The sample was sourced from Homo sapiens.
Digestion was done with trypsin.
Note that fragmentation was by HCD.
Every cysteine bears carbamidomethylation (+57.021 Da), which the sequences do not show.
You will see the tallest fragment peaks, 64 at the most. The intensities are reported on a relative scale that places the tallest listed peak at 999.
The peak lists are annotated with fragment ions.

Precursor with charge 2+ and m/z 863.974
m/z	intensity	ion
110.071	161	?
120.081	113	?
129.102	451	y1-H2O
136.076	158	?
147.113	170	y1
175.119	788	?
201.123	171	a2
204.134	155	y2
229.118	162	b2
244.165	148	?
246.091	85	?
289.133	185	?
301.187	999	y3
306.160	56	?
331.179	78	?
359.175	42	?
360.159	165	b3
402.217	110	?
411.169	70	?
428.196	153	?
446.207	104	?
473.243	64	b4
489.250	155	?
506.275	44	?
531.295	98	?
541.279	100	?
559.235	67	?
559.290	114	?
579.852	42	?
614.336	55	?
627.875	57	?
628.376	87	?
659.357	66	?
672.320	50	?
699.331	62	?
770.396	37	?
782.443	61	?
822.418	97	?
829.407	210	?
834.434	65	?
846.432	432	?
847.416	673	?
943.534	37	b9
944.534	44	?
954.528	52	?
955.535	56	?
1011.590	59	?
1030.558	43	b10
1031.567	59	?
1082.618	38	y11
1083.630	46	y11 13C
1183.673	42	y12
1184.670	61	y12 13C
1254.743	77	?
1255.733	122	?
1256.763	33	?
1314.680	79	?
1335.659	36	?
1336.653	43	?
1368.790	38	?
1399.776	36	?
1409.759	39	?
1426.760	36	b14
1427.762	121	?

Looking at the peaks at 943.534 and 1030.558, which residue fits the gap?
The peaks are 87.024 apart, matching serine (S) with residue mass 87.032.

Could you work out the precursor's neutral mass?
First m/z − 1.00728, then × 2: 1725.933 Da.

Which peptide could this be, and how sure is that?
DIMLATGKLSPDAIPGK - almost certain, 98%

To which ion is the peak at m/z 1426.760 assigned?
mz=1426.760; ion=b14; description=the first 14 residues (DIMLATGKLSPDAI), charge 1+